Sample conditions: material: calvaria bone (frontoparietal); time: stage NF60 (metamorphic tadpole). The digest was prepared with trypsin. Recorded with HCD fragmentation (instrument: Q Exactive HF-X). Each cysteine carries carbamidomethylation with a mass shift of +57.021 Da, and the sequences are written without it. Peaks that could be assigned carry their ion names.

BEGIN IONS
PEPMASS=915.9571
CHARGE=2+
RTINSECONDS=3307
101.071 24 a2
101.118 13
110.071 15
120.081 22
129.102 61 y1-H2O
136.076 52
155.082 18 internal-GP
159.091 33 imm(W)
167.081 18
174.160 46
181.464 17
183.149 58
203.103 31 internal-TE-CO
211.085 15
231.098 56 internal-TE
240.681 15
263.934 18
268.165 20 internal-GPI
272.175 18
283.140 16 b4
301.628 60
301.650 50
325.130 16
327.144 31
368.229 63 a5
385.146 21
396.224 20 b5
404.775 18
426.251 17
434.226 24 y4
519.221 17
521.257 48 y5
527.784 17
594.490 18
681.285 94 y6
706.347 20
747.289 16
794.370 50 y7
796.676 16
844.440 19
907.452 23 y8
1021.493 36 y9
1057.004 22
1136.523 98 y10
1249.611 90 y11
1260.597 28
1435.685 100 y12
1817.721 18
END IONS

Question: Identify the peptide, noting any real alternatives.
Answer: GAGPIWLDNIICSGTEK 0.99

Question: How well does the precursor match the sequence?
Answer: Using the theoretical m/z of 915.9564, one obtains an error of +0.8 ppm.

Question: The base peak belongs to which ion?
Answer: The peak at m/z 1435.685 is y12: the last 12 residues (WLDNIICSGTEK), charge 1+.

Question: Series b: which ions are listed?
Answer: b4 and b5.

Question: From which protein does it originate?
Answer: Lysyl oxidase homolog (loxl3.S, A0A8J1M0G6), residues 118 to 134 (not unique: other genes encoding it, 1).